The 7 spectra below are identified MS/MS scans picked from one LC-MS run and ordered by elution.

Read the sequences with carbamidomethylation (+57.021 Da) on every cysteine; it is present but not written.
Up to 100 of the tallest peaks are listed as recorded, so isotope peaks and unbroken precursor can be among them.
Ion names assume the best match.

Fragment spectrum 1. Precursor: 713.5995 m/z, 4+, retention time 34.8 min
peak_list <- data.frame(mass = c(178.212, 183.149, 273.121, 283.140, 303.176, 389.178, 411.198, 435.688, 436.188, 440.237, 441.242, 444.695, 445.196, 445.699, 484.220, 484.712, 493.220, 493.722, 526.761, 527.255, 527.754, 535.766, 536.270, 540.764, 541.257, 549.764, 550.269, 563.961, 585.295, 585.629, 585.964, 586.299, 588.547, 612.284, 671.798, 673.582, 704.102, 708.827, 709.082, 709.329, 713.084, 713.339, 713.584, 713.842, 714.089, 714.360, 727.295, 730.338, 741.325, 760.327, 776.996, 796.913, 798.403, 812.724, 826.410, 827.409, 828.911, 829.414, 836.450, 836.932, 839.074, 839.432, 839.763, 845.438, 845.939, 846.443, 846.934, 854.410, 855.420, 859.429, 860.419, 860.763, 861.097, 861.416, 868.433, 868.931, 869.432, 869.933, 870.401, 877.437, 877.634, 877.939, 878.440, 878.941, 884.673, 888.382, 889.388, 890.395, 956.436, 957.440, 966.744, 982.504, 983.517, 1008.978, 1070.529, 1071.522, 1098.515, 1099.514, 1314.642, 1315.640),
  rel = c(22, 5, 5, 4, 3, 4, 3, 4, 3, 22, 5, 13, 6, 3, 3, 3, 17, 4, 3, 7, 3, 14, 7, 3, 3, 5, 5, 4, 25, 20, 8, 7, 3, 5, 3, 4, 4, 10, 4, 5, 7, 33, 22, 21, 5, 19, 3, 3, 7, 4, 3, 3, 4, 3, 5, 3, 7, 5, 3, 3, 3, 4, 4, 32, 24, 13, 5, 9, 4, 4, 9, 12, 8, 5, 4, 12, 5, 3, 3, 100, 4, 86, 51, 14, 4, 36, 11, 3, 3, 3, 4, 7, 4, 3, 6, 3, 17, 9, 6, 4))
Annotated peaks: 303.18 [y3 +GAR] | 440.24 [y4 +H] | 612.28 [y6 +GD] | 741.33 [y7 +E] | 854.41 [y8 +I] | 982.50 [y9 +K] | 828.91 [y15++] | 877.44 [y16++ +P] | 585.30 [y16+++] | 860.42 [y23+++] | 273.12 [b3 +SGQ] | 760.33 [b7] | 888.38 [b8 +Q] | 444.70 [b8++] | 493.22 [b9++ +P] | 1098.52 [b10 +L] | 549.76 [b10++] | 796.91 [y15-CH4SO++] | 845.44 [y16-CH4SO++] | 868.43 [y16-H2O++] | 868.93 [y16-NH3++] | 435.69 [b8-H2O++] | 484.22 [b9-H2O++] | 484.71 [b9-NH3++] | 540.76 [b10-H2O++] | 541.26 [b10-NH3++] | 1070.53 [a10] | 283.14 [internal-PGQ] | 411.20 [internal-PGQQ] | 436.19 [b8-H2O++ M+1] | 441.24 [y4 M+1] | 445.20 [b8++ M+1] | 445.70 [b8++ M+2] | 493.72 [b9++ M+1] | 550.27 [b10++ M+1] | 585.63 [y16+++ M+1] | 585.96 [y16+++ M+2] | 586.30 [y16+++ M+3] | 829.41 [y15++ M+1] | 845.94 [y16-CH4SO++ M+1] | 846.44 [y16-CH4SO++ M+2] | 855.42 [y8 M+1] | 869.43 [y16-NH3++ M+1] | 869.93 [y16-NH3++ M+2] | 877.94 [y16++ M+1] | 878.44 [y16++ M+2] | 878.94 [y16++ M+3] | 889.39 [b8 M+1] | 890.40 [b8 M+2] | 1099.51 [b10 M+1]
Match: SGQSEDRQPLPGQQM[Oxidation]TLKIEGDHGAR (90%)
Molecular formula: C116H191N39O43S
Bonds covered: 12 of 25
Stretches of unproven order: S1-Q3, S4-R7, G12-L17, G21-D22, G24-R26

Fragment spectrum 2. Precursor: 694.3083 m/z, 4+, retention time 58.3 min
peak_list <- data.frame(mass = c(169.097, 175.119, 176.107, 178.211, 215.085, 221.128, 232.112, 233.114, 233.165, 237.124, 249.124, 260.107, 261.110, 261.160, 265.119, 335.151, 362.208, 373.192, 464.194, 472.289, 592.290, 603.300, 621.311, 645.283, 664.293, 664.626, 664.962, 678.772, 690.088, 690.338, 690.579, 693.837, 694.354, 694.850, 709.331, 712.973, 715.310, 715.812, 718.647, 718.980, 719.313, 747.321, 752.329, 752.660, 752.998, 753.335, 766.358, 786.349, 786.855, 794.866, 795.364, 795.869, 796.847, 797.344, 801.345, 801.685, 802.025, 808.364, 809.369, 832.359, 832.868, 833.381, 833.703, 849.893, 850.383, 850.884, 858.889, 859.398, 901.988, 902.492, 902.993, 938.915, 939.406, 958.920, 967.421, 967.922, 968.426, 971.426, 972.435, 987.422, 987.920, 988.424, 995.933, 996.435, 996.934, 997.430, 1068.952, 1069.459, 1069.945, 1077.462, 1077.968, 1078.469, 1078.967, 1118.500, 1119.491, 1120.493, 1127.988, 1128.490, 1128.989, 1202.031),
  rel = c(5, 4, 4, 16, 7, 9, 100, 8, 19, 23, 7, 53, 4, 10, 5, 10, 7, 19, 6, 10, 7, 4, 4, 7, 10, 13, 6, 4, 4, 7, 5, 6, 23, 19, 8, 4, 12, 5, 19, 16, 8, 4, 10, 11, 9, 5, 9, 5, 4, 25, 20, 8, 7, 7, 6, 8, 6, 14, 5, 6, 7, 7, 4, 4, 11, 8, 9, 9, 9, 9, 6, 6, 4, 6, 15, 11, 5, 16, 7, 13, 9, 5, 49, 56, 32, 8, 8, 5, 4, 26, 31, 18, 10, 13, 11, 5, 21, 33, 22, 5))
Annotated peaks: 175.12 [y1 +R] | 335.15 [y2 +C] | 464.19 [y3 +E] | 592.29 [y4 +K] | 808.36 [y6 +SE] | 971.43 [y7 +Y] | 1118.50 [y8 +F] | 709.33 [y11++ +GNK] | 766.36 [y12++ +N] | 794.87 [y13++ +G] | 858.89 [y14++ +Q] | 938.92 [y15++ +C] | 967.42 [y16++ +G] | 645.28 [y16+++] | 995.93 [y17++ +G] | 664.29 [y17+++] | 1077.46 [y18++ +Y] | 718.65 [y18+++] | 1127.99 [y19++ +T] | 752.33 [y19+++] | 801.35 [y20+++ +F] | 260.11 [b2 +CV] | 373.19 [b3 +L] | 621.31 [b5 +FT] | 786.35 [y13-NH3++] | 849.89 [y14-H2O++] | 850.38 [y14-NH3++] | 958.92 [y16-NH3++] | 987.42 [y17-NH3++] | 1068.95 [y18-NH3++] | 603.30 [b5-H2O] | 232.11 [a2] | 221.13 [internal-FT-CO] | 233.17 [internal-LF-CO] | 237.12 [internal-TY-CO] | 249.12 [internal-FT] | 261.16 [internal-LF] | 265.12 [internal-TY] | 362.21 [internal-LFT] | 233.11 [a2 M+1] | 261.11 [b2 M+1] | 664.63 [y17+++ M+1] | 664.96 [y17+++ M+2] | 718.98 [y18+++ M+1] | 719.31 [y18+++ M+2] | 752.66 [y19+++ M+1] | 753.00 [y19+++ M+2] | 753.34 [y19+++ M+3] | 786.86 [y13-NH3++ M+1] | 795.36 [y13++ M+1] | 795.87 [y13++ M+2] | 801.69 [y20+++ M+1] | 802.03 [y20+++ M+2] | 809.37 [y6 M+1] | 850.88 [y14-NH3++ M+1] | 859.40 [y14++ M+1] | 967.92 [y16++ M+1] | 968.43 [y16++ M+2] | 972.44 [y7 M+1] | 987.92 [y17-NH3++ M+1] | 988.42 [y17-NH3++ M+2] | 996.44 [y17++ M+1] | 996.93 [y17++ M+2] | 997.43 [y17++ M+3] | 1069.46 [y18-NH3++ M+1] | 1077.97 [y18++ M+1] | 1078.47 [y18++ M+2] | 1078.97 [y18++ M+3] | 1128.49 [y19++ M+1] | 1128.99 [y19++ M+2]
Match: CVLFTYGGCQGNGNKFYSEKECR (99%)
Molecular formula: C118H176N34O38S3
Bonds covered: 18 of 22
Stretches of unproven order: C1-V2, G13-K15, S18-E19

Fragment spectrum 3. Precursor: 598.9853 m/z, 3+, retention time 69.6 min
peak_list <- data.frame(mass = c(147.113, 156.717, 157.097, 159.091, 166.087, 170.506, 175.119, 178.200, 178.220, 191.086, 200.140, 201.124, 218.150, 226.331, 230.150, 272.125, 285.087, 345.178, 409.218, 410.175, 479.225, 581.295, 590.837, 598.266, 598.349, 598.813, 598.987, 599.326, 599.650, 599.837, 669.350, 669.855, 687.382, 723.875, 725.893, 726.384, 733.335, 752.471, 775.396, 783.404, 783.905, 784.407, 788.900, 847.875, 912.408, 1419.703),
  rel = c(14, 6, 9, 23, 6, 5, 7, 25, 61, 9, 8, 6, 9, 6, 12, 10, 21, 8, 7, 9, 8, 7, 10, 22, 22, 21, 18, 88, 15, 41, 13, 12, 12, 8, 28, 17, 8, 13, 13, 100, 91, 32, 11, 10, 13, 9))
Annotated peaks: 147.11 [y1 +K] | 218.15 [y2 +A] | 669.35 [y11++] | 725.89 [y12++ +L] | 783.40 [y13++ +D] | 230.15 [b2 +TK] | 345.18 [b3 +D] | 200.14 [y2-H2O] | 201.12 [y2-NH3] | 598.99 [p+++] | 669.86 [y11++ M+1] | 783.91 [y13++ M+1] | 784.41 [y13++ M+2]
Match: TKDLLFRDDTVCLAK (90%)
Molecular formula: C78H131N21O25S
Bonds covered: 5 of 14
Stretches of unproven order: T1-K2, L5-L13

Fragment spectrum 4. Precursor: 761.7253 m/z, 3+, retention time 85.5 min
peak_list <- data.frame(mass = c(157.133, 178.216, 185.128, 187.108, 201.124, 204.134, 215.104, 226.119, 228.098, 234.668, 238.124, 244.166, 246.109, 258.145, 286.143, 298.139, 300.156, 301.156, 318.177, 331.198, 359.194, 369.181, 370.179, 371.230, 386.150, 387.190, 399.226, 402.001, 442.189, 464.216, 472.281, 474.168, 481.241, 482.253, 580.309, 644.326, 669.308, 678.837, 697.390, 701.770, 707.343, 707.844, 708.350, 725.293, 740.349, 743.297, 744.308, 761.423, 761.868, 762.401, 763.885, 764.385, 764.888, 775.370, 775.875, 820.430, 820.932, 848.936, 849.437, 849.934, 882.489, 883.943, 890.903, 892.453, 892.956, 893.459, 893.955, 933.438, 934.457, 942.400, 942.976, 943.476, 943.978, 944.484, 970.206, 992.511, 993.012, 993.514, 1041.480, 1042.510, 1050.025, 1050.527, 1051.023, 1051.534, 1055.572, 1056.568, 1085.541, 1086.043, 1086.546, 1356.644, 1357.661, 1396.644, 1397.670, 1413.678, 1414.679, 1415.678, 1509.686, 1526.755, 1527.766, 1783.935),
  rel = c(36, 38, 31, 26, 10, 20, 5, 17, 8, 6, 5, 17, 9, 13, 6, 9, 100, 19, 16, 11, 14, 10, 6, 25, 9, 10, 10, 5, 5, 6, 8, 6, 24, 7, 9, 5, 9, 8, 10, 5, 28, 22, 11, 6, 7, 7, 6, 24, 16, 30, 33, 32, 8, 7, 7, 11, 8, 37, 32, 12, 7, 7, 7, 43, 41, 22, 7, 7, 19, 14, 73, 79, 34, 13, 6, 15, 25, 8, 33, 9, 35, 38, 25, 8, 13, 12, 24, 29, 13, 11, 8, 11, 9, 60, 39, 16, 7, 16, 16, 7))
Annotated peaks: 204.13 [y2 +GK] | 318.18 [y3 +N] | 481.24 [y4 +Y] | 580.31 [y5 +V] | 1055.57 [y9] | 1356.64 [y12 +GED] | 678.84 [y12++] | 1413.68 [y13 +G] | 707.34 [y13++] | 1526.76 [y14 +I] | 763.89 [y14++] | 820.43 [y15++ +L] | 848.94 [y16++ +G] | 892.45 [y17++ +S] | 942.98 [y18++ +T] | 992.51 [y19++ +V] | 1050.03 [y20++ +D] | 1085.54 [y21++ +A] | 185.13 [b2 +IA] | 300.16 [b3 +D] | 399.23 [b4 +V] | 644.33 [b7 +TSG] | 187.11 [y2-NH3] | 464.22 [y4-NH3] | 1396.64 [y13-NH3] | 883.94 [y17-NH3++] | 934.46 [y18-NH3++] | 157.13 [a2] | 371.23 [a4] | 201.12 [internal-VT] | 215.10 [internal-DV] | 228.10 [internal-TSG-H2O] | 246.11 [internal-TSG] | 258.15 [internal-SGL] | 359.19 [internal-TSGL] | 387.19 [internal-ADVT] | 301.16 [b3 M+1] | 707.84 [y13++ M+1] | 708.35 [y13++ M+2] | 764.39 [y14++ M+1] | 764.89 [y14++ M+2] | 820.93 [y15++ M+1] | 849.44 [y16++ M+1] | 849.93 [y16++ M+2] | 892.96 [y17++ M+1] | 893.46 [y17++ M+2] | 893.96 [y17++ M+3] | 943.48 [y18++ M+1] | 943.98 [y18++ M+2] | 944.48 [y18++ M+3] | 993.01 [y19++ M+1] | 993.51 [y19++ M+2] | 1050.53 [y20++ M+1] | 1051.02 [y20++ M+2] | 1056.57 [y9 M+1] | 1086.04 [y21++ M+1] | 1086.55 [y21++ M+2] | 1414.68 [y13 M+1] | 1415.68 [y13 M+2] | 1527.77 [y14 M+1]
Match: IADVTSGLIGGEDGRVYVYNGK (99%)
Molecular formula: C100H159N27O34
Bonds covered: 15 of 21
Stretches of unproven order: G11-D13, G14-Y17, G21-K22

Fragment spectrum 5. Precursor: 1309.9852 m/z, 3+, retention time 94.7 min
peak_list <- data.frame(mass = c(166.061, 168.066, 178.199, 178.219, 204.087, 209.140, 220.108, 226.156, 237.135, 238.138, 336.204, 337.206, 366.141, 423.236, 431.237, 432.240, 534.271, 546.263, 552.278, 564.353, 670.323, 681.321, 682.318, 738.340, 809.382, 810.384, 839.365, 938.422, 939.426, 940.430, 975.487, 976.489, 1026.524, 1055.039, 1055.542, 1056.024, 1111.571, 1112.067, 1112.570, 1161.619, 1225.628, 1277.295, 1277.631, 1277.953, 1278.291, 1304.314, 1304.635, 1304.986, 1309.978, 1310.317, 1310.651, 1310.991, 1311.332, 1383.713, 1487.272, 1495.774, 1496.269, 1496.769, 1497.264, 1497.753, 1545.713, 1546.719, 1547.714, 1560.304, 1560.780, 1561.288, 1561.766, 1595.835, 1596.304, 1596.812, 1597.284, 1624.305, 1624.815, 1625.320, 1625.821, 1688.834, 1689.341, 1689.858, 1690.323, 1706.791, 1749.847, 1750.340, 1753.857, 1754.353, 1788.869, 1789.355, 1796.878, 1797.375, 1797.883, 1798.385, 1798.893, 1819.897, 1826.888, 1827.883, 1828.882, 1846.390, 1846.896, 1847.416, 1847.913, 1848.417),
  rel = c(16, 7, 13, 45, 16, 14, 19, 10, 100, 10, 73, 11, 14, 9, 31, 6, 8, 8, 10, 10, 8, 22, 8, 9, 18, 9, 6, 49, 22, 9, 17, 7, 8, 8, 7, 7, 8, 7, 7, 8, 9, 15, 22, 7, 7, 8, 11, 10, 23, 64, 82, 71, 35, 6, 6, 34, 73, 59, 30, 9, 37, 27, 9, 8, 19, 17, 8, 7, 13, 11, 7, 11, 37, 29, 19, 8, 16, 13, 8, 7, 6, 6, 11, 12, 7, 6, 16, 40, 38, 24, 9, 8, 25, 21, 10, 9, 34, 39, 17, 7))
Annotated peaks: 431.24 [y4] | 546.26 [y5 +D] | 975.49 [y9] | 1545.71 [y15] | 1826.89 [y18 +PAL] | 1026.52 [y20++ +PK] | 1055.04 [y21++ +G] | 1111.57 [y22++ +L] | 1495.77 [y29++] | 1560.30 [y30++ +E] | 1624.31 [y32++ +GA] | 1688.83 [y33++ +E] | 1796.88 [y35++ +SE] | 1846.39 [y36++ +V] | 237.14 [b2 +VH] | 336.20 [b3 +V] | 423.24 [b4 +S] | 552.28 [b5 +E] | 681.32 [b6 +E] | 738.34 [b7 +G] | 809.38 [b8 +A] | 938.42 [b9 +E] | 1706.79 [b16] | 1819.90 [b17 +L] | 1487.27 [y29-NH3++] | 534.27 [b5-H2O] | 209.14 [a2] | 1309.98 [p+++] | 226.16 [internal-PK] | 670.32 [internal-PEAMLQ] | 238.14 [b2 M+1] | 337.21 [b3 M+1] | 432.24 [y4 M+1] | 810.38 [b8 M+1] | 939.43 [b9 M+1] | 940.43 [b9 M+2] | 976.49 [y9 M+1] | 1055.54 [y21++ M+1] | 1112.07 [y22++ M+1] | 1112.57 [y22++ M+2] | 1310.32 [p+++ M+1] | 1310.65 [p+++ M+2] | 1310.99 [p+++ M+3] | 1496.27 [y29++ M+1] | 1496.77 [y29++ M+2] | 1497.26 [y29++ M+3] | 1546.72 [y15 M+1] | 1547.71 [y15 M+2] | 1624.82 [y32++ M+1] | 1625.32 [y32++ M+2] | 1625.82 [y32++ M+3] | 1689.34 [y33++ M+1] | 1797.38 [y35++ M+1] | 1797.88 [y35++ M+2] | 1798.39 [y35++ M+3] | 1827.88 [y18 M+1] | 1828.88 [y18 M+2] | 1846.90 [y36++ M+1]
Match: VHVSEEGAEPEAMLQVLGPKPALPAGTEDTAKEDAANR (90%)
Molecular formula: C167H271N47O60S
Bonds covered: 16 of 37
Stretches of unproven order: V1-H2, P10-V16, P19-K20, P21-L23, P24-D29, T30-E33, A35-R38

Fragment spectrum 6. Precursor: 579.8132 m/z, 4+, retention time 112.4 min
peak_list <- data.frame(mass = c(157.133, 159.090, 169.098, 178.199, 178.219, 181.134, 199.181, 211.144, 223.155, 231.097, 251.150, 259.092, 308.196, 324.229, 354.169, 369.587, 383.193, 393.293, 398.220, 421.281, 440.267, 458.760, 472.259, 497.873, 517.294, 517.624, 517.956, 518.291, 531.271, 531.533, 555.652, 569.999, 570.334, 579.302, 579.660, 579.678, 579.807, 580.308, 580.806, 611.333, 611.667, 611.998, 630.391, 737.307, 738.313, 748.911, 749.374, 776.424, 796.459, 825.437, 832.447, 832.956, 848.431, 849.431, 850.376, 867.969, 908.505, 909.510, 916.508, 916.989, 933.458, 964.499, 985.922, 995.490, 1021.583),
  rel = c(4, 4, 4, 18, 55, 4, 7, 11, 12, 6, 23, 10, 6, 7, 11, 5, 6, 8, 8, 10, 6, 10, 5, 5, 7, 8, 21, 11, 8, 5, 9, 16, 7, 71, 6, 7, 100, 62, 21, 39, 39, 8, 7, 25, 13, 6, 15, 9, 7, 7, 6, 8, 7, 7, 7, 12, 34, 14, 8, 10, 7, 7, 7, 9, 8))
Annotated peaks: 749.37 [y6] | 848.43 [y7 +V] | 995.49 [y8 +F] | 832.45 [y14++] | 867.97 [y15++ +A] | 916.51 [y16++ +P] | 611.33 [y16+++] | 259.09 [b2 +EE] | 354.17 [b3-H2O] | 231.10 [a2] | 324.23 [internal-LLP] | 611.67 [y16+++ M+1] | 612.00 [y16+++ M+2] | 832.96 [y14++ M+1] | 849.43 [y7 M+1]
Match: EELLPAQDIKALFVSEEEKK (90%)
Molecular formula: C104H170N24O35
Bonds covered: 7 of 19
Stretches of unproven order: Q7-L12, S15-K20

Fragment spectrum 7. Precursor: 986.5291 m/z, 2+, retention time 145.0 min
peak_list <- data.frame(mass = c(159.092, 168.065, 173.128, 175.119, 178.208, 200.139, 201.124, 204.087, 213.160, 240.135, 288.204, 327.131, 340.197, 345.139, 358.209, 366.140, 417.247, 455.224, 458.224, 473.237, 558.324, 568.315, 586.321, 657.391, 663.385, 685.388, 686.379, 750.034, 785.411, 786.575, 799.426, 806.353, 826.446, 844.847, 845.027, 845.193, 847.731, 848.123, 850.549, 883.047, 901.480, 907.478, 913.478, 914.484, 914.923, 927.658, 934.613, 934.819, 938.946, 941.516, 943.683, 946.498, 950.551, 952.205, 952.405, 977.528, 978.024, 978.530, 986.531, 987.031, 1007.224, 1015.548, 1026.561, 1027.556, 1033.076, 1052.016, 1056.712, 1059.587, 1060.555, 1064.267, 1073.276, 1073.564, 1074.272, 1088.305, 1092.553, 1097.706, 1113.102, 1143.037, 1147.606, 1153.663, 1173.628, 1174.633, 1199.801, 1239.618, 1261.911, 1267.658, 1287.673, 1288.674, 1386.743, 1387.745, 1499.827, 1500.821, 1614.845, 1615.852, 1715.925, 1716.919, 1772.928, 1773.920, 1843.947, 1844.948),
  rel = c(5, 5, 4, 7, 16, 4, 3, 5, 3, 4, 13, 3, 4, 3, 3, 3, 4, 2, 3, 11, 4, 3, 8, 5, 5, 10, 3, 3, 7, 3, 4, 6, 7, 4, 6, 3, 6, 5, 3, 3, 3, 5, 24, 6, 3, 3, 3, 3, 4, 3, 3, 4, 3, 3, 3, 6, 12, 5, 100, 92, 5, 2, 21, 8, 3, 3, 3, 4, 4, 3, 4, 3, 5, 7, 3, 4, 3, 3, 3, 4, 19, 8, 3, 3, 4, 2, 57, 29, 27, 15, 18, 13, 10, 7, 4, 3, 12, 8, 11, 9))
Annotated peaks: 175.12 [y1 +R] | 288.20 [y2 +L] | 417.25 [y3 +E] | 663.39 [y5 +FV] | 826.45 [y6 +Y] | 913.48 [y7 +S] | 1026.56 [y8 +L] | 1173.63 [y9 +F] | 1287.67 [y10 +N] | 1386.74 [y11 +V] | 1499.83 [y12 +L] | 1614.85 [y13 +D] | 1772.93 [y15 +GT] | 1843.95 [y16 +A] | 200.14 [b2 +KA] | 358.21 [b4 +GT] | 473.24 [b5 +D] | 586.32 [b6 +L] | 685.39 [b7 +V] | 799.43 [b8 +N] | 946.50 [b9 +F] | 1059.59 [b10 +L] | 240.14 [b3-NH3] | 340.20 [b4-H2O] | 455.22 [b5-H2O] | 568.32 [b6-H2O] | 558.32 [a6] | 657.39 [a7] | 977.53 [p-H2O++] | 978.02 [p-NH3++] | 986.53 [p++] | 173.13 [internal-LS-CO] | 201.12 [internal-LS] | 213.16 [internal-LV] | 345.14 [internal-AGTD] | 914.48 [y7 M+1] | 978.53 [p-NH3++ M+1] | 987.03 [p++ M+1] | 1027.56 [y8 M+1] | 1174.63 [y9 M+1] | 1288.67 [y10 M+1] | 1387.75 [y11 M+1] | 1500.82 [y12 M+1] | 1615.85 [y13 M+1] | 1773.92 [y15 M+1] | 1844.95 [y16 M+1]
Match: KAGTDLVNFLSYFVELR (99%)
Molecular formula: C92H142N22O26
Bonds covered: 14 of 16
Stretches of unproven order: G3-T4, F13-V14

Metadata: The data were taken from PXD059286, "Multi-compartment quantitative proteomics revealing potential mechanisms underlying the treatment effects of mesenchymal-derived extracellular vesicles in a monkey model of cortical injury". Taxon: Macaca mulatta. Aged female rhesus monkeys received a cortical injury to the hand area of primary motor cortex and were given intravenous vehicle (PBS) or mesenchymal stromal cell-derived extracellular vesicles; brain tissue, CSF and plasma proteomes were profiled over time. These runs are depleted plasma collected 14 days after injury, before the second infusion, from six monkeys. Conditions of this sample: material: depleted plasma; health: cortical injury of primary motor cortex; time: 14 days after injury (before second infusion). Proteolytic enzyme: trypsin. The spectra come from Orbitrap Fusion Lumos, and fragmentation was by HCD.